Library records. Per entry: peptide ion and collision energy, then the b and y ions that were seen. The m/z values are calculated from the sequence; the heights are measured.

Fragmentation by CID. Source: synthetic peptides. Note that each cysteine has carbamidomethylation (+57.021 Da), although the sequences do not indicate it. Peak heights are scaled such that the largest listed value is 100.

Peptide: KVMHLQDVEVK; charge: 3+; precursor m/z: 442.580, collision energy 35
147.113 9 y1
180.109 1 b3(2+)
188.116 1 y3(2+)
228.171 13 b2
246.181 100 y2
248.639 2 b4(2+)
295.163 1 y5(2+)
305.181 6 b5(2+)
359.193 5 y6(2+)
359.211 5 b3
369.210 8 b6(2+)
375.224 2 y3
415.735 29 y7(2+)
426.723 19 b7(2+)
474.292 14 y4
476.258 17 b8(2+)
484.264 16 y8(2+)
496.270 23 b4
540.779 100 b9(2+)
549.784 36 y9(2+)
589.319 23 y5
590.313 20 b10(2+)
599.318 93 y10(2+)
609.354 3 b5
717.378 13 y6
737.413 3 b6
830.462 4 y7
852.440 1 b7
951.508 1 b8
967.521 1 y8
1080.551 1 b9

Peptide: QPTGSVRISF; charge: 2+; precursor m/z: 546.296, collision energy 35
166.086 36 y1
226.119 2 b2
253.118 75 y2
311.190 2 y5(2+)
327.166 3 b3
366.202 22 y3
383.216 1 y7(2+)
384.188 1 b4
420.240 2 b8(2+)
433.740 51 y8(2+)
463.756 23 b9(2+)
471.220 1 b5
482.267 4 y9(2+)
522.303 100 y4
570.288 1 b6
621.372 62 y5
708.404 17 y6
726.389 3 b7
765.425 18 y7
839.473 2 b8
866.473 12 y8
926.505 4 b9
963.526 1 y9

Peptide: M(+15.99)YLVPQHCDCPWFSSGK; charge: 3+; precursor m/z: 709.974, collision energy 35
204.134 1 y2
291.166 1 y3
311.106 14 b2
356.177 1 y6(2+)
378.198 2 y4
404.703 3 y7(2+)
424.190 24 b3
443.218 1 b7(2+)
484.718 1 y8(2+)
523.233 15 b8(2+)
523.258 15 b4
525.267 3 y5
542.232 1 y9(2+)
580.747 5 b9(2+)
620.311 1 b5
622.247 1 y10(2+)
660.762 3 b10(2+)
690.777 3 y11(2+)
748.370 1 b6
754.806 1 y12(2+)
802.328 1 b12(2+)
803.332 100 y13(2+)
808.399 6 y7
852.867 47 y14(2+)
909.409 52 y15(2+)
919.378 2 b14(2+)
962.894 1 b15(2+)
968.429 6 y8
991.405 5 b16(2+)
1083.456 2 y9
1160.486 2 b9
1243.487 1 y10
1320.517 1 b10
1380.546 1 y11
1605.657 1 y13

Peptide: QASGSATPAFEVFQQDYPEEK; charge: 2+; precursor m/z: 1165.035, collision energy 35
344.156 1 b4
405.198 1 y3
431.188 1 b5
502.226 50 b6
502.251 50 y4
603.273 6 b7
665.314 32 y5
700.326 1 b8
706.322 1 y11(2+)
771.363 1 b9
780.341 14 y6
815.375 1 y13(2+)
863.902 15 y14(2+)
908.400 22 y7
914.425 9 y15(2+)
918.432 4 b10
949.944 1 y16(2+)
993.460 4 y17(2+)
1021.971 6 y18(2+)
1036.458 22 y8
1047.474 5 b11
1065.487 15 y19(2+)
1146.543 14 b12
1183.527 34 y9
1282.595 22 y10
1293.611 5 b13
1411.638 21 y11
1421.670 4 b14
1549.728 4 b15
1558.706 15 y12
1629.743 6 y13
1664.755 12 b16
1726.796 100 y14
1827.818 30 b17
1827.844 30 y15
1898.881 4 y16
1924.871 1 b18
1985.913 1 y17

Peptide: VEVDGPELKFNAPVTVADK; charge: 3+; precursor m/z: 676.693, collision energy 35
229.118 17 b2
262.140 2 y2
267.150 1 y5(2+)
328.187 5 b3
333.177 2 y3
365.211 12 y7(2+)
400.729 2 y8(2+)
432.245 1 y4
443.214 6 b4
457.751 1 y9(2+)
484.258 1 b9(2+)
500.235 3 b5
531.285 2 y10(2+)
533.293 5 y5
595.332 11 y11(2+)
597.288 2 b6
614.814 7 b11(2+)
632.361 7 y6
650.333 16 b12(2+)
651.874 7 y12(2+)
698.859 1 b13(2+)
716.396 3 y13(2+)
726.330 2 b7
729.414 39 y7
748.393 2 b14(2+)
764.922 30 y14(2+)
793.433 60 y15(2+)
798.917 2 b15(2+)
800.451 8 y8
839.415 7 b8
848.451 2 b16(2+)
850.946 100 y16(2+)
883.970 3 b17(2+)
914.494 8 y9
941.483 3 b18(2+)
967.509 4 b9
1061.563 3 y10
1114.578 1 b10
1189.658 1 y11
1228.621 1 b11
1299.658 5 b12
1302.742 1 y12
1396.711 1 b13
1431.784 1 y13
1766.932 1 b17

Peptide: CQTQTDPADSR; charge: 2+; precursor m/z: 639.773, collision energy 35
262.151 29 y2
273.138 1 y5(2+)
289.096 25 b2
377.178 4 y3
390.144 14 b3
445.204 1 y8(2+)
448.215 2 y4
495.728 2 y9(2+)
518.203 14 b4
545.268 100 y5
559.757 2 y10(2+)
619.250 12 b5
660.295 27 y6
734.277 48 b6
761.342 39 y7
889.401 24 y8
902.367 3 b8
990.449 55 y9
1017.394 22 b9
1104.426 2 b10
1118.507 1 y10

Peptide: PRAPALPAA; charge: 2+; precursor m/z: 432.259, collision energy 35
161.092 1 y2
254.161 1 b2
258.145 73 y3
303.690 1 b6(2+)
325.198 1 b3
352.216 36 b7(2+)
371.229 2 y4
383.732 1 y8(2+)
387.735 70 b8(2+)
422.251 1 b4
442.266 1 y5
493.288 2 b5
539.319 1 y6
606.372 100 b6
610.356 1 y7
703.425 1 b7
766.457 1 y8
774.462 1 b8

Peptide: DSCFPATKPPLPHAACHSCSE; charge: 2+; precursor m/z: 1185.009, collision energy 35
363.097 1 b3
395.123 1 y3
482.155 1 y4
510.165 1 b4
551.255 1 b10(2+)
578.219 1 y10(2+)
607.218 1 b5
619.214 3 y5
656.324 1 b12(2+)
678.255 2 b6
683.287 1 y12(2+)
731.814 2 y13(2+)
760.372 1 b14(2+)
779.245 10 y6
779.303 10 b7
795.861 2 y14(2+)
795.890 2 b15(2+)
846.385 2 y15(2+)
850.282 5 y7
875.906 1 b16(2+)
881.904 1 y16(2+)
907.398 2 b8
921.319 12 y8
930.430 25 y17(2+)
944.435 4 b17(2+)
987.951 4 b18(2+)
1003.964 10 y18(2+)
1004.451 10 b9
1058.378 3 y9
1067.966 3 b19(2+)
1083.979 5 y19(2+)
1101.503 1 b10
1111.482 7 b20(2+)
1127.495 36 y20(2+)
1155.431 36 y10
1214.587 12 b11
1268.515 3 y11
1311.640 1 b12
1365.567 5 y12
1448.699 5 b13
1462.620 100 y13
1519.736 5 b14
1590.715 15 y14
1590.773 15 b15
1691.763 5 y15
1750.804 3 b16
1762.800 3 y16
1859.853 7 y17
1887.863 1 b17
1974.895 1 b18

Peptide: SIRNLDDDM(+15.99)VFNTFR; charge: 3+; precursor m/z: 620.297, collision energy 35
175.119 1 y1
179.116 1 b3(2+)
201.123 1 b2
212.121 1 y3(2+)
236.137 1 b4(2+)
269.143 1 y4(2+)
322.187 8 y2
342.677 7 y5(2+)
350.193 1 b6(2+)
357.224 2 b3
392.211 5 y6(2+)
407.706 1 b7(2+)
423.235 12 y3
465.729 11 y7(2+)
471.267 1 b4
523.242 8 y8(2+)
537.278 39 y4
538.737 42 b9(2+)
580.756 6 y9(2+)
584.352 4 b5
588.272 69 b10(2+)
661.806 19 b11(2+)
684.346 100 y5
694.811 1 y11(2+)
699.378 7 b6
718.827 10 b12(2+)
751.833 2 y12(2+)
769.351 13 b13(2+)
783.415 26 y6
814.405 6 b7
829.883 4 y13(2+)
842.885 5 b14(2+)
886.425 1 y14(2+)
929.432 7 b8
930.450 6 y7
1045.477 1 y8
1076.468 12 b9
1160.504 1 y9
1175.536 7 b10
1275.531 1 y10
1322.604 1 b11
1436.647 1 b12

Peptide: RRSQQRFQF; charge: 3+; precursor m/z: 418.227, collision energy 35
157.108 15 b2(2+)
166.086 58 y1
200.624 17 b3(2+)
264.654 8 b4(2+)
294.145 10 y2
299.161 4 y4(2+)
313.210 6 b2
328.683 11 b5(2+)
400.242 49 b3
406.734 77 b6(2+)
427.219 3 y6(2+)
441.213 4 y3
480.268 57 b7(2+)
528.300 18 b4
544.297 35 b8(2+)
548.786 5 y8(2+)
597.314 100 y4
656.359 1 b5
725.373 7 y5
853.432 6 y6
940.464 4 y7